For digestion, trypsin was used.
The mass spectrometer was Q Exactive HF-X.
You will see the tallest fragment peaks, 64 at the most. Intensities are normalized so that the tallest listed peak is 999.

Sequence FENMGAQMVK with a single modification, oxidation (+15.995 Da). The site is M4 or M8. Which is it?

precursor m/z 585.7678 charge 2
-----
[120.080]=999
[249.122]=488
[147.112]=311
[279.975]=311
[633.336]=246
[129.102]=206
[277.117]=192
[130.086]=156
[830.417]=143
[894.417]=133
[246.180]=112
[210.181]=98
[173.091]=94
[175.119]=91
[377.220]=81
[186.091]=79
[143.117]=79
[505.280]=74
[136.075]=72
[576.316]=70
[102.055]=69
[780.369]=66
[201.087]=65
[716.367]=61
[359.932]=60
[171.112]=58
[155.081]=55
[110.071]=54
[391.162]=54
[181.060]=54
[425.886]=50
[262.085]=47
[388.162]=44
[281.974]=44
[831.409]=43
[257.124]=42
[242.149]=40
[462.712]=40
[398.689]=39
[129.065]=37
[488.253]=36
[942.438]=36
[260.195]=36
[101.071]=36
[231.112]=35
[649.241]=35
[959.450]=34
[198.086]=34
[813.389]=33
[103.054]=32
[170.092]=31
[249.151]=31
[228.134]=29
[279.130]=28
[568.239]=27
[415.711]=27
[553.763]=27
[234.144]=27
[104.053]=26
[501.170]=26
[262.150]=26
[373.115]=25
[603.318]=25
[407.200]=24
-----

It is M4, and not M8, that fits y3 at 377.220, y4 at 505.280 and y6 at 633.336. Result: site M4, FENM(+15.99)GAQMVK.

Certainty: 99%
Marked peaks: 147.112 -> y1; 246.180 -> y2; 377.220 -> y3; 505.280 -> y4; 576.316 -> y5; 633.336 -> y6; 780.369 -> y7; 894.417 -> y8; 277.117 -> b2; 391.162 -> b3; 129.102 -> y1-H2O; 130.086 -> y1-NH3; 488.253 -> y4-NH3; 830.417 -> y8-CH4SO; 249.122 -> a2; 553.763 -> p-CH4SO²⁺; 129.065 -> int(GA); 257.124 -> int(GAQ); 262.085 -> int(NM(+15.99)); 388.162 -> int(GAQM); 101.071 -> immonium Q; 102.055 -> immonium E; 104.053 -> immonium M; 120.080 -> immonium F